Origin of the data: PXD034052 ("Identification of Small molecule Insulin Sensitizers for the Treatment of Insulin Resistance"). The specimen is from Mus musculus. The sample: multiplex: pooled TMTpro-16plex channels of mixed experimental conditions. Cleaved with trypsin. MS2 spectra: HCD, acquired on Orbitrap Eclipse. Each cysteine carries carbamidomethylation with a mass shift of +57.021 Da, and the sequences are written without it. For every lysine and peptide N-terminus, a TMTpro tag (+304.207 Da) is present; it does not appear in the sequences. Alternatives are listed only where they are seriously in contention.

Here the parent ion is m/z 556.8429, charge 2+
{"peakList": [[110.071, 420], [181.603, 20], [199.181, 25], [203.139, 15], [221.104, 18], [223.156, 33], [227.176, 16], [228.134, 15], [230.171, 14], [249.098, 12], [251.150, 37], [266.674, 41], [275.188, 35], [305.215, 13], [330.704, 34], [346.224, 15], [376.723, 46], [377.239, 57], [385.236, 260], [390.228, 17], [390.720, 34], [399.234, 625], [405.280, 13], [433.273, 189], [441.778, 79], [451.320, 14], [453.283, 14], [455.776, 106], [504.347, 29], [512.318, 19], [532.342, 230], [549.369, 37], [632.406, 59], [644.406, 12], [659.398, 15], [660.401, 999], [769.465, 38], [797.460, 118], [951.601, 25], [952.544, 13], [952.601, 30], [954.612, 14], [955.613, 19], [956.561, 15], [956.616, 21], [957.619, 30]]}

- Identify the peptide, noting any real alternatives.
  QVQHILA
Posterior probability: 0.98

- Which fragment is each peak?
  * 110.07 = imm(H)
* 199.18 = int(IL-CO)
* 203.14 = y2
* 223.16 = int(HI-CO)
* 227.18 = int(IL)
* 228.13 = int(VQ)
* 251.15 = int(HI)
* 305.22 = whole tag
* 390.23 = b4-H2O 2+
* 390.72 = b4-NH3 2+
* 399.23 = b4 2+
* 405.28 = a1
* 433.27 = b1
* 453.28 = y4
* 455.78 = b5 2+
* 504.35 = a2
* 512.32 = b6 2+
* 532.34 = b2
* 632.41 = a3
* 660.40 = b3
* 769.47 = a4
* 797.46 = b4

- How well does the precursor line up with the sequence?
  Using the theoretical m/z of 556.8410, one obtains an error of +3.4 ppm.